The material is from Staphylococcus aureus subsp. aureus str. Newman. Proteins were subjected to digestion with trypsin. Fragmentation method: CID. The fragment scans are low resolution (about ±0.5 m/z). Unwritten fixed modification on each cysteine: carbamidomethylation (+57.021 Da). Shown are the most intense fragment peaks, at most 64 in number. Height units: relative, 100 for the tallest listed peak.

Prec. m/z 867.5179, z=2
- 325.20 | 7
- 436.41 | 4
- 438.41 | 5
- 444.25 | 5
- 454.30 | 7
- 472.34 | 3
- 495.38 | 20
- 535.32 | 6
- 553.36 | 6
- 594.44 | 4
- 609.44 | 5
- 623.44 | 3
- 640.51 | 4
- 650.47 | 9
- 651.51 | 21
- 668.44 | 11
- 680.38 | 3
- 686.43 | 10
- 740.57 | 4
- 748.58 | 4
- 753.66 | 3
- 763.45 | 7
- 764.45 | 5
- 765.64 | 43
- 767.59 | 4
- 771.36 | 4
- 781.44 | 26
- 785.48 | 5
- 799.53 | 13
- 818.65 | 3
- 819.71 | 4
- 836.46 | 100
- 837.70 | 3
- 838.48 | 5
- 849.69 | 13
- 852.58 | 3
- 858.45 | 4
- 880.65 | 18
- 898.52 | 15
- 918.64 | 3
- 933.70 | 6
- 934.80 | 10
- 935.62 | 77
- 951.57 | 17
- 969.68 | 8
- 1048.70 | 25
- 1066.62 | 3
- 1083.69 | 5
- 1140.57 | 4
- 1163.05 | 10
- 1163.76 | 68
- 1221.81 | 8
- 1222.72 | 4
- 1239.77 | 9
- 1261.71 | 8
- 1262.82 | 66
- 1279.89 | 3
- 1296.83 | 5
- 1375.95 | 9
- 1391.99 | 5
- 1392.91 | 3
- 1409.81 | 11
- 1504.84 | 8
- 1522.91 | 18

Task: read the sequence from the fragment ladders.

Given a precursor m/z of 867.5179 and a charge of 2+, the neutral mass equals 1733.021 Da.

Beginning at water plus a proton (19.018), read the y ions from the C-terminus:
y 325.20: +306.18 = residues not identified by this step
y 438.41: +113.21 = L/I
y 495.38: +56.97 = G
y 594.44: +99.06 = V
y 651.51: +57.07 = G
y 765.64: +114.13 = N
y 836.46: +70.82 = A
y 935.62: +99.16 = V
y 1048.70: +113.08 = L/I
y 1163.76: +115.06 = D
y 1262.82: +99.06 = V
y 1375.95: +113.13 = L/I
From the last y ion up to MH+: 358.08 = residues not identified by this step

Reading the b ions from the N-terminus, with a proton (1.007) as the start:
b 472.34: +471.33 = residues not identified by this step
b 686.43: +214.09 = perhaps D + V, or L/I + T (order unknown)
b 799.53: +113.10 = L/I
b 898.52: +98.99 = V
b 969.68: +71.16 = A
b 1083.69: +114.01 = N
b 1140.57: +56.88 = G
b 1239.77: +99.20 = V
b 1296.83: +57.06 = G
b 1409.81: +112.98 = L/I
b 1522.91: +113.10 = L/I
Last b -> MH+ - H2O (whole peptide): 193.11 = residues not identified by this step

From these steps alone: [gap 358.08]LVDLVANGVGLL[gap 193.11]. L is written for L/I.

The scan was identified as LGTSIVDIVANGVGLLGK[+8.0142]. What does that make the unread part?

358.08 = LGTS (calculated 358.185)
193.11 = GK[+8.0142] (calculated 193.131)
Total: 1733.018 Da calculated, 1733.021 Da from the precursor.

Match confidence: 0.99
Annotated peaks: 325.20: y3; 438.41: y4; 495.38: y5; 594.44: y6; 651.51: y7; 765.64: y8; 836.46: y9; 935.62: y10; 1048.70: y11; 1163.76: y12; 1262.82: y13; 1375.95: y14; 472.34: b5; 686.43: b7; 799.53: b8; 898.52: b9; 969.68: b10; 1083.69: b11; 1140.57: b12; 1239.77: b13; 1296.83: b14; 1409.81: b15; 1522.91: b16; 748.58: y8-NH3; 918.64: y10-NH3; 454.30: b5-H2O; 553.36: b6-H2O; 668.44: b7-H2O; 781.44: b8-H2O; 880.65: b9-H2O; 951.57: b10-H2O; 1066.62: b11-NH3; 1221.81: b13-H2O; 1279.89: b14-NH3; 1391.99: b15-H2O; 1504.84: b16-H2O; 444.25: a5